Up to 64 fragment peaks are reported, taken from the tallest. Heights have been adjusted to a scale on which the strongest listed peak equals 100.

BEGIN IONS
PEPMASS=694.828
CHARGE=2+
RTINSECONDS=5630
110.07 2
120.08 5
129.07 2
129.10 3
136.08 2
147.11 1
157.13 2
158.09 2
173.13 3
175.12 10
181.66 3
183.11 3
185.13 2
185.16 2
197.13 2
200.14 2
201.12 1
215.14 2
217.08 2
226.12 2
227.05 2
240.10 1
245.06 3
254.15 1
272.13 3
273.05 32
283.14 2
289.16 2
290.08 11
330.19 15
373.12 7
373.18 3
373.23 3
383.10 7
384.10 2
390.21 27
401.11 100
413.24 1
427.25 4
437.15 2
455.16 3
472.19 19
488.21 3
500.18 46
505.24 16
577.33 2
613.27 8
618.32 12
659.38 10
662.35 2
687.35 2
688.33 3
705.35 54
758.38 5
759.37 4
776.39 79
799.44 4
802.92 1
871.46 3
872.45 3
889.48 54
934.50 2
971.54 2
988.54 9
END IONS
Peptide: C(pyrocam)EQVLASIDTNR
Confidence in the match: 75%
Precursor neutral mass: 1387.641 Da
Matched peaks:
- 157.13: LA-CO internal
- 158.09: y1-NH3+
- 173.13: SI-CO internal
- 175.12: y1+
- 183.11: SI-H2O internal
- 185.13: LA internal
- 201.12: SI internal
- 217.08: DT internal
- 245.06: a2+
- 272.13: y2-NH3+
- 273.05: b2+
- 289.16: y2+
- 373.12: a3+
- 373.18: y3-NH3+
- 383.10: b3-H2O+
- 390.21: y3+
- 401.11: b3+
- 472.19: a4+
- 488.21: y4-NH3+
- 500.18: b4+
- 505.24: y4+
- 613.27: b5+
- 618.32: y5+
- 687.35: y6-H2O+
- 688.33: y6-NH3+
- 705.35: y6+
- 758.38: y7-H2O+
- 776.39: y7+
- 871.46: y8-H2O+
- 872.45: y8-NH3+
- 889.48: y8+
- 988.54: y9+

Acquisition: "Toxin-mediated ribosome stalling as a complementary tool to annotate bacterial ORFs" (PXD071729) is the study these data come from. The material is from Mycobacterium tuberculosis H37Rv. Proteolytic enzyme: trypsin. These spectra were measured on Orbitrap Eclipse.